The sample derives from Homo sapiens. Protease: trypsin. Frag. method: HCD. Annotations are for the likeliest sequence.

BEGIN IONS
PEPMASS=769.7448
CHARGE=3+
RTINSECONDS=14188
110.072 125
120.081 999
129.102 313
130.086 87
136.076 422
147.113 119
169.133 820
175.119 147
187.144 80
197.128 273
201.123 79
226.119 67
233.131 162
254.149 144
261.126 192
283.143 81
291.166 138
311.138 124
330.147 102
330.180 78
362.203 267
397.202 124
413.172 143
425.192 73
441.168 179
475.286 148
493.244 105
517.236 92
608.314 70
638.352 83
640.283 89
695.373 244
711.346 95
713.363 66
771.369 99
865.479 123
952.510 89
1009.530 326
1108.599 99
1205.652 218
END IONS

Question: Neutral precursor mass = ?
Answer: 2306.213 Da [(m/z − 1.00728) × 3].

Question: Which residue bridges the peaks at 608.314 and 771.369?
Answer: Subtraction gives 163.055, which matches the residue mass of tyrosine (Y) (163.063).

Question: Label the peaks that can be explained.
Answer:
- 120.08: Imm-F
- 129.10: y1-H2O
- 130.09: y1-NH3
- 136.08: Imm-Y
- 147.11: y1
- 197.13: b2-CH4SO
- 201.12: int LS
- 233.13: a2
- 254.15: int PVG
- 261.13: b2
- 283.14: int FY-CO
- 291.17: y3
- 311.14: int FY
- 330.15: b3-H2O
- 362.20: y4
- 475.29: y5
- 608.31: b5
- 638.35: y6
- 695.37: y7
- 771.37: b6
- 865.48: y9
- 952.51: y10
- 1009.53: y11
- 1108.60: y12
- 1205.65: y13

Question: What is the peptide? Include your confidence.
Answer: M[+15.9949]LSIFYFAIPVGSGLGYIAGSK
Probability correct: 99%

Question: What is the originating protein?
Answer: Protein spinster homolog 1 (SPNS1, Q9H2V7), residues 187 to 208.

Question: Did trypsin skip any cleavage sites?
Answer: There are none.